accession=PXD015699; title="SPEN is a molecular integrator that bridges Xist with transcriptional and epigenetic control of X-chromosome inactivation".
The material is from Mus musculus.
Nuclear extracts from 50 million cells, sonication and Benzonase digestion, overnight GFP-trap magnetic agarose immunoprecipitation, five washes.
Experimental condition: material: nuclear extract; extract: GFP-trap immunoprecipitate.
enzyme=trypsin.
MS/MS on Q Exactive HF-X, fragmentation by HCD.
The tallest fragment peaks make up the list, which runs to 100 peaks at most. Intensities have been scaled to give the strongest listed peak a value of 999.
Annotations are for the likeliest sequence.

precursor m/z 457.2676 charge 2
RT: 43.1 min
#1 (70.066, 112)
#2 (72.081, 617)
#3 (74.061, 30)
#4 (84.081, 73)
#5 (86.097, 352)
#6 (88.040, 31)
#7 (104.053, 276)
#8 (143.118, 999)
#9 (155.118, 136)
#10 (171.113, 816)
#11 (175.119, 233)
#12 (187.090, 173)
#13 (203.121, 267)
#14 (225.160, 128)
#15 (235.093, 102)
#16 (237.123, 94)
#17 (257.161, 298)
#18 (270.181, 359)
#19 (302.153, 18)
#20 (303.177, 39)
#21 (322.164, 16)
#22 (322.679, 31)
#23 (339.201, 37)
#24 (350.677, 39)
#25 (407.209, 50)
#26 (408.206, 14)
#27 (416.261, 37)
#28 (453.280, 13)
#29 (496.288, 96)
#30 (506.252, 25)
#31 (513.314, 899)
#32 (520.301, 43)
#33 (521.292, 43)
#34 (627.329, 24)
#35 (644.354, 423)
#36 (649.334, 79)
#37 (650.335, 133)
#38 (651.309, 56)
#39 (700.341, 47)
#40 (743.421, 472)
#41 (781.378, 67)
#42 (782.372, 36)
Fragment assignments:
a2	143.118
y4	513.314
b2	171.113
immonium V	72.081
y6	743.421
y5	644.354
b3	270.181
immonium L/I	86.097
y4^2	257.161
immonium M	104.053
y1	175.119
immonium P	70.066
y4-17	496.288
y2	303.177
PLQ internal	339.201
y3	416.261
y5^2	322.679
y5-17	627.329
Peptide call: AVVMPLQR - 0.99
PTMs: none
Chemical formula: C40H72N12O10S
Calculated mass: 912.5215 Da
Precursor mass error: -0.9 ppm
Matched intensity: 78%
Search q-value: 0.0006
Observed mass: 912.521 Da